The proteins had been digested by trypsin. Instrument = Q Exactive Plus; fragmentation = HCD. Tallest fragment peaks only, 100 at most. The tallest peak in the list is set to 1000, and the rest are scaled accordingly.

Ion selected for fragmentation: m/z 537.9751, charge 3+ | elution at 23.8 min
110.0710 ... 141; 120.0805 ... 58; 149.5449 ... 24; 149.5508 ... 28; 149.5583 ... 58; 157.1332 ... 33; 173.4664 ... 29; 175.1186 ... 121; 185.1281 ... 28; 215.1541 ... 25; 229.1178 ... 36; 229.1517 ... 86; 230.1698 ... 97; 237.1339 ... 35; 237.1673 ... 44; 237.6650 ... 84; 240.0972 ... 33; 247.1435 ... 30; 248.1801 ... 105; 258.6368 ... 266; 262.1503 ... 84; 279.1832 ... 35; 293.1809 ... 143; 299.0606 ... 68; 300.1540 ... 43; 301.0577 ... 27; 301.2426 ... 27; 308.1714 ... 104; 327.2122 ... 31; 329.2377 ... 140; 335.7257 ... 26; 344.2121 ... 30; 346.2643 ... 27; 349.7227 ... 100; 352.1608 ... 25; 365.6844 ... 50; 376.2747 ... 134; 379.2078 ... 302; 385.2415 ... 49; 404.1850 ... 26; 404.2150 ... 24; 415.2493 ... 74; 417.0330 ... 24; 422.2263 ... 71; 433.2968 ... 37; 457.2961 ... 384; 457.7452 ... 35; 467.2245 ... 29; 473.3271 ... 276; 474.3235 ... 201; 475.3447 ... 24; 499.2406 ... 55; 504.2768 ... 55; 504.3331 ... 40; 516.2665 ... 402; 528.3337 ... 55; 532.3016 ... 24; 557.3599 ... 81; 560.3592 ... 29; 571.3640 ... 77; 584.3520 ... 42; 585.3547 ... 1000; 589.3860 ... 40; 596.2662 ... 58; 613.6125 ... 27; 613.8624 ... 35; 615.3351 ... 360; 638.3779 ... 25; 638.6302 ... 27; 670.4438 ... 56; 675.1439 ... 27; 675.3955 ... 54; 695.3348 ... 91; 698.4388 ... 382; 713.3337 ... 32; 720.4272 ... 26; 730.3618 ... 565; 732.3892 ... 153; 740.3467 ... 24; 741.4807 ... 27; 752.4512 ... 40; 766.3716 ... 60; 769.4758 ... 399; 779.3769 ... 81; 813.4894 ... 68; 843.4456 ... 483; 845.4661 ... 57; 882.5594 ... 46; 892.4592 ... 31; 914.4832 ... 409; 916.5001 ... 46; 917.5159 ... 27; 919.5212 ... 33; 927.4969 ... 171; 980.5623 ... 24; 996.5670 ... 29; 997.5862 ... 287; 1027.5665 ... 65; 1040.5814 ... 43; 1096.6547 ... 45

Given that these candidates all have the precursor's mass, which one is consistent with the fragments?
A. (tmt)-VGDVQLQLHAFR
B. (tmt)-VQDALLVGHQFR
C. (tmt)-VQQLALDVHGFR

C; (tmt)-VQQLALDVHGFR.

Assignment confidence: 99%
Interpreted peaks:
110.0710 imm H
120.0805 imm F
157.1332 int(LA-CO)
175.1186 y1
185.1281 int(LA)
229.1178 int(LD)
230.1698 whole tag
237.1339 int(VH)
258.6368 y4++
300.1540 int(ALD)
301.2426 a1
308.1714 y5++
329.2377 b1
352.1608 int(DVH)
365.6844 y6++
379.2078 y3
422.2263 y7++
457.2961 b2
457.7452 y8++
499.2406 y4-NH3
516.2665 y4
532.3016 p-NH3+++
557.3599 a3
585.3547 b3
615.3351 y5
670.4438 a4
698.4388 b4
713.3337 y6-NH3
730.3618 y6
741.4807 a5
752.4512 b5-NH3
769.4758 b5
843.4456 y7
882.5594 b6
914.4832 y8
980.5623 b7-NH3
997.5862 b7
1027.5665 y9
1096.6547 b8